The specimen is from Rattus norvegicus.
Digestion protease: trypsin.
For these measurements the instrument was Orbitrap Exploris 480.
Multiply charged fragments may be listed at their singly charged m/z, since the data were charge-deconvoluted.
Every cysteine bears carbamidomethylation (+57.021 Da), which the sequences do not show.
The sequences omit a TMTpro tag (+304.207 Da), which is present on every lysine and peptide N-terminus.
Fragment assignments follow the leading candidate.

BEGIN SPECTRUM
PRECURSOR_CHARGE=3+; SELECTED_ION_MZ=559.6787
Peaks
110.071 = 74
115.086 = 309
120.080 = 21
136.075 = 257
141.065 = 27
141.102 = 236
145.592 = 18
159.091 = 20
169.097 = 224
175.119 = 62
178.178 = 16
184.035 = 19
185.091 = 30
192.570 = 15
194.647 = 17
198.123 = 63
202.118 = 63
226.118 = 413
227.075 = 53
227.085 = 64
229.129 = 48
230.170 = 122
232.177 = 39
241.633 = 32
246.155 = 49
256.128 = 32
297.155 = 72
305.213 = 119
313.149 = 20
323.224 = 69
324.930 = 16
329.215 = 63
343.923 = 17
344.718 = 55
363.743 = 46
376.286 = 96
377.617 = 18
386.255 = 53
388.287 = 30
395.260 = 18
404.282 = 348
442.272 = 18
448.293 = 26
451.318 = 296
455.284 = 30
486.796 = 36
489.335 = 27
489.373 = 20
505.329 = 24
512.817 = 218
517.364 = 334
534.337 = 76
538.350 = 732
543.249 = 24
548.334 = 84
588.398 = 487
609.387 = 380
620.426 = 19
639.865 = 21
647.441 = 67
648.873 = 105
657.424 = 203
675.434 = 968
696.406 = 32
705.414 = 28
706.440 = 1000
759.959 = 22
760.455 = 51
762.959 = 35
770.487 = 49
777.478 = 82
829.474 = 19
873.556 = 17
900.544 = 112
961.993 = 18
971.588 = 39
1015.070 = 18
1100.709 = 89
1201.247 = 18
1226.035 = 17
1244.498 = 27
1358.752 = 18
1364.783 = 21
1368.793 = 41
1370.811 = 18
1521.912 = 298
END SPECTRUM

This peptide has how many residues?
It contains 11 residues.

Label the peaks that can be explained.
141.102: int AP-CO
169.097: int AP
185.091: int SP
198.123: int PQ-CO
226.118: int PQ
256.128: int ASP
297.155: int PQA
305.213: whole tag
313.149: int SPQ
344.718: y4-H2O 2+
376.286: a1
404.282: b1
451.318: y1
489.373: a2
517.364: b2
538.350: y2
588.398: b3
609.387: y3
647.441: a4
657.424: b4-H2O
675.434: b4
706.440: y4
760.455: y5-NH3
777.478: y5
900.544: b6
971.588: b7

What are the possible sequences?
VIASPQAPASK (99%)

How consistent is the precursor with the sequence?
The calculated m/z comes out at 559.6779, for an error of +1.5 ppm.